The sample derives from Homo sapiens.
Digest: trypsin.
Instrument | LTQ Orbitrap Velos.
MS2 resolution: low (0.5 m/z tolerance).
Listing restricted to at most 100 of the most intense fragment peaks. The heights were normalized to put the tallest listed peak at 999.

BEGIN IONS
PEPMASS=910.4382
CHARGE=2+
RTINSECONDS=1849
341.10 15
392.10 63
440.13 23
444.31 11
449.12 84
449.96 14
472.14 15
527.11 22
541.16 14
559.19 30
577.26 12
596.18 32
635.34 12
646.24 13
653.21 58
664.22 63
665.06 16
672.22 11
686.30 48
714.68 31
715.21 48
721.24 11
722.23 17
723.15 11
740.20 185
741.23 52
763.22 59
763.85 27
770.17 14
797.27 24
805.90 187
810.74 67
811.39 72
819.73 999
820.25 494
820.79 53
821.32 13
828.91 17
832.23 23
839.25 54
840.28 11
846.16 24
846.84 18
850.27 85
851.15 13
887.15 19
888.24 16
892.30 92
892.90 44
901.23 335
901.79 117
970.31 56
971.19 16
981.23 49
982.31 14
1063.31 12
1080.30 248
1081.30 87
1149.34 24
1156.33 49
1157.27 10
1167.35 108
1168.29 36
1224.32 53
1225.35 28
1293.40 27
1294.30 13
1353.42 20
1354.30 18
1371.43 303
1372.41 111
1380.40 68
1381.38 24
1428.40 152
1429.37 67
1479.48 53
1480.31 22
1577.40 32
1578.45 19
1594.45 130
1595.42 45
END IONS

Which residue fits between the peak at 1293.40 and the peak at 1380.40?
Between the peaks lies a gap of 87.00, matching serine (S), for which the residue mass is 87.03.

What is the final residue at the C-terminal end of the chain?
The residue is tyrosine (Y).

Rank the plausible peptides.
1. KPDVSHGEMVSGFGPIY | 99%

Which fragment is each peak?
b16++ 819.73 | precursor-H2O++ 901.23 | b13 1371.43 | b10 1080.30 | y7 740.20 | b14 1428.40 | y15 1594.45 | b13 13C 1372.41 | b11 1167.35 | b10 13C 1081.30 | b8 850.27 | y4 449.12 | y13 1380.40 | b14 13C 1429.37 | y3 392.10 | b6 664.22 | b15++ 763.22 | y6 653.21 | y9 970.31 | y8 839.25 | b12 1224.32 | y14 1479.48 | y7 13C 741.23 | y11 1156.33 | b9 981.23 | y15 13C 1595.42 | b11 13C 1168.29 | y5 596.18 | b14++ 714.68 | b12 13C 1225.35 | y12 1293.40 | y13 13C 1381.38 | y16++ 846.16 | b11-H2O 1149.34 | b4 440.13 | b8-H2O 832.23 | y14 13C 1480.31 | b5 527.11 | b6 13C 665.06 | y9 13C 971.19 | y4 13C 449.96 | b9 13C 982.31 | b8 13C 851.15 | y12 13C 1294.30 | y8 13C 840.28 | y11 13C 1157.27

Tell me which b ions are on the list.
b4, b5, b6, b8, b9, b10, b11, b12, b13, b14, b15 and b16.

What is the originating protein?
C4b-binding protein alpha chain (C4BPA, P04003), residues 241 to 257.

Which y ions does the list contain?
y3, y4, y5, y6, y7, y8, y9, y11, y12, y13, y14, y15 and y16.

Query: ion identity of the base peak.
m/z 819.73 is identified as b16++, representing the first 16 residues (KPDVSHGEMVSGFGPI), charge 2+.